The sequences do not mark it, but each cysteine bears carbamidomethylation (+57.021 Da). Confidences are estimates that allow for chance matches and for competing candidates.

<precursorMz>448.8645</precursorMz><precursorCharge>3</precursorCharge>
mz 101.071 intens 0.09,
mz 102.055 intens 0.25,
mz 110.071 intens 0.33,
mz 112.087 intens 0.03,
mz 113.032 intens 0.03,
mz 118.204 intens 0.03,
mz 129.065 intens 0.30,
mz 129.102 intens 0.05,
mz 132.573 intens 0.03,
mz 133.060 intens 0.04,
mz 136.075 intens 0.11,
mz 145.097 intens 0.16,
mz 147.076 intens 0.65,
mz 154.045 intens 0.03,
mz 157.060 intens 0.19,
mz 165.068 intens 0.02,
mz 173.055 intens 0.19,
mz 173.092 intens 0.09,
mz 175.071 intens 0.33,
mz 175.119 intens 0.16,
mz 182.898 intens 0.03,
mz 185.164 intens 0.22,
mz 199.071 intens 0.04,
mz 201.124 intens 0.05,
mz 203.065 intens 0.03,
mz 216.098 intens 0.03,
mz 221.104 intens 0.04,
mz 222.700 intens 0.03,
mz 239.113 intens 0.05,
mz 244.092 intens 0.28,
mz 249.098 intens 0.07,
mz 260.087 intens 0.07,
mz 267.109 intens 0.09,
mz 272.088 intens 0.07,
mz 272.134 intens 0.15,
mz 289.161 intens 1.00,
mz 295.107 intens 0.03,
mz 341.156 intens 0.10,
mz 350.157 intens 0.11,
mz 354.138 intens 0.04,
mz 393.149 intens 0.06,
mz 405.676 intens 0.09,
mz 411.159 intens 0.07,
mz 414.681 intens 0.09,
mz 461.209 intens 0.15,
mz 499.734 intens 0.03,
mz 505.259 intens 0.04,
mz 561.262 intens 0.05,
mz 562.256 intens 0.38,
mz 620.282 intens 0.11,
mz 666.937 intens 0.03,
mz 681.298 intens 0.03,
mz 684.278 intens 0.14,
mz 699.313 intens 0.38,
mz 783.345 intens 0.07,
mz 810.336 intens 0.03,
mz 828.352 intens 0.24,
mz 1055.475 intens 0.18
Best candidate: SSDGAVEHTGDNR (prob. 99%)
Modifications: none
Error: +1.1 ppm
Explained intensity: 80%
Cleavages seen: 9 of 12
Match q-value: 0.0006
Observed mass: 1343.572 Da
Assignments:
y2 289.16
a2 147.08
y5 562.26
y6 699.31
immonium H 110.07
b2 175.07
int GA 129.07
int DGA 244.09
immonium E 102.06
y7 828.35
int DG 173.06
b2-H2O 157.06
y10 1055.48
y1 175.12
y2-NH3 272.13
y4 461.21
y6++ 350.16
y6-H2O++ 341.16
int GA-CO 101.07
y7-H2O++ 405.68
y7++ 414.68
int EH 267.11
int HTGD 411.16
int EH-H2O 249.10
int SDG 260.09
b3-H2O 272.09
int HT 239.11
int HT-H2O 221.10
y7-H2O 810.34
int SD 203.07
y9++ 499.73
y6-H2O 681.30
immonium R-NH3 112.09

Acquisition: The proteins had been digested by trypsin. Spectra were acquired on Q Exactive. Peaks come from MaxQuant's processed lists, in which most multiply charged fragments are given as 1+.